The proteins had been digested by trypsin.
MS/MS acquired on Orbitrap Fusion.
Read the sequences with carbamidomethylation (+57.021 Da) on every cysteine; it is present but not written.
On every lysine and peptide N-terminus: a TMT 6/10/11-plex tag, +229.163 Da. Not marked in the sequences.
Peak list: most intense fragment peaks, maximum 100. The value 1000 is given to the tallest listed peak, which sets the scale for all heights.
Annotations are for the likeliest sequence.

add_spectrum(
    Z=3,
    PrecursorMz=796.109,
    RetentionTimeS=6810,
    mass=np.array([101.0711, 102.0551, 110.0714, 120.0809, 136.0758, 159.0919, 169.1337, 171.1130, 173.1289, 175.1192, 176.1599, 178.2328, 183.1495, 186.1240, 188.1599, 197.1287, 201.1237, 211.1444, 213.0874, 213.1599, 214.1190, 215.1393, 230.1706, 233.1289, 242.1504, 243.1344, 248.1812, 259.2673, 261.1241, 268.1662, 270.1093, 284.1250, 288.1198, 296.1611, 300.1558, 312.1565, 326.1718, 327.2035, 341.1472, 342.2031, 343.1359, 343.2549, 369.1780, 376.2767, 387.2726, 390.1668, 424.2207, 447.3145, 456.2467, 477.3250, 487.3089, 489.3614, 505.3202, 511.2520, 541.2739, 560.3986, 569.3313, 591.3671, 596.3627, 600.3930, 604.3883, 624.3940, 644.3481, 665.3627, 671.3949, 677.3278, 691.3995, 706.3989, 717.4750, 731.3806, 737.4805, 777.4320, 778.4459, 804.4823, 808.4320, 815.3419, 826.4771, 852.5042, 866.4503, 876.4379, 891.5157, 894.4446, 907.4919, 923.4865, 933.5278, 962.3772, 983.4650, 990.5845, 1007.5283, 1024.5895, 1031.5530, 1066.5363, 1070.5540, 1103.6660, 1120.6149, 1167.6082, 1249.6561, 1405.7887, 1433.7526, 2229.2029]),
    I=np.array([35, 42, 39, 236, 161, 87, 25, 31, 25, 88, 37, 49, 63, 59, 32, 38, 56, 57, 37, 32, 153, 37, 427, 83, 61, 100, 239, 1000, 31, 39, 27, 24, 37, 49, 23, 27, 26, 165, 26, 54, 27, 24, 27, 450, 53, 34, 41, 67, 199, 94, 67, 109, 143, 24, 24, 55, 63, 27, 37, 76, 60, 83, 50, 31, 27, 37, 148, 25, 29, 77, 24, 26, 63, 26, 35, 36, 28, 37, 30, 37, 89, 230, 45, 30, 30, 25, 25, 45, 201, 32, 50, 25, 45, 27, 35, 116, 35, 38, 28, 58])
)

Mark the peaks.
y1 +K 376.2767
y2 +T 477.3250
y3 +F 624.3940
y4 +I 737.4805
y5 +D 852.5042
y7 +TA 1024.5895
b4 644.3481
b5 +S 731.3806
b6 +Y 894.4446
b7 +L 1007.5283
b8 +I 1120.6149
b9 +E 1249.6561
b6-18 876.4379
a6 866.4503
internal TAD-18 270.1093
internal TAD 288.1198
internal ADI 300.1558
imm. E 102.0551
imm. F 120.0809
imm. Y 136.0758
tag ion 230.1706

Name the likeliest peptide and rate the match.
- GELDSYLIEITADIFTK, probability 0.99

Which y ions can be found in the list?
y1, y2, y3, y4, y5 and y7.

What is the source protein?
6-phosphogluconate dehydrogenase, NADP(+)-dependent, decarboxylating (gndA, P80859), residues 224 to 240.

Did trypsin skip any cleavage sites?
Zero.